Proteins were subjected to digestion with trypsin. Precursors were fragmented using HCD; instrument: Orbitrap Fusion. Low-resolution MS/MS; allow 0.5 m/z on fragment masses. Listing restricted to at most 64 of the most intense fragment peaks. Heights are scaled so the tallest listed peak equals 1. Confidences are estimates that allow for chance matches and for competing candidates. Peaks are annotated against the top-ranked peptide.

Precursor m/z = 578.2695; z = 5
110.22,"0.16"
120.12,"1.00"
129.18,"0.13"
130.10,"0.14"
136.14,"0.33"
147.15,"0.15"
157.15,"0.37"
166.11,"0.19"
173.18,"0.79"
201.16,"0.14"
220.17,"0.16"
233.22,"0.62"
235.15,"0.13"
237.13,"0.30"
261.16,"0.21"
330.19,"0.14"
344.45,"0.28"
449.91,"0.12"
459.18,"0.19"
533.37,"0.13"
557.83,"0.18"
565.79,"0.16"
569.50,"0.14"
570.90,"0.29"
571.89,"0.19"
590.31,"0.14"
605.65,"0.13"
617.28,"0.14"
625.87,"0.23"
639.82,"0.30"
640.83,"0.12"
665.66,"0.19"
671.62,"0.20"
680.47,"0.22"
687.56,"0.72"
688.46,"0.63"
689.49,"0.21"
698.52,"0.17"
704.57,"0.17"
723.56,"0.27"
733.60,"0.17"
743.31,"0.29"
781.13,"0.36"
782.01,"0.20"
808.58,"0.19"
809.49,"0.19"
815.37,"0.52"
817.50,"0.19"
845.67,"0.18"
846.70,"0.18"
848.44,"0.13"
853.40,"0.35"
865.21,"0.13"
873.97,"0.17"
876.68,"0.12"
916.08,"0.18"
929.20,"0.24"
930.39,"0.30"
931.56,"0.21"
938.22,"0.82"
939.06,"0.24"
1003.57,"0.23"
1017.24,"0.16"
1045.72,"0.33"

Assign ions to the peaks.
y_4: 533.37
y_5: 680.47
y_6: 817.50
y_7: 1003.57
y_8++: 570.90
y_11++: 723.56
y_12++: 781.13
y_13++: 845.67
y_16++: 1017.24
y_17++: 1045.72
y_18+++: 743.31
y_20+++: 815.37
y_22+++: 876.68
b_2: 261.16
y_1-H2O: 157.15
a_2: 233.22
immonium H: 110.22
immonium F: 120.12

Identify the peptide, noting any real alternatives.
{"LFAITDHGPDMEDAPHHWHFINMR": "almost certain"}

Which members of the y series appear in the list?
y4, y5, y6, y7, y8, y11, y12, y13, y16, y17, y18, y20 and y22.

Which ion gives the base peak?
m/z 120.12 is assigned as immonium F, that is, the immonium ion of phenylalanine.

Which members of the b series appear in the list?
b2.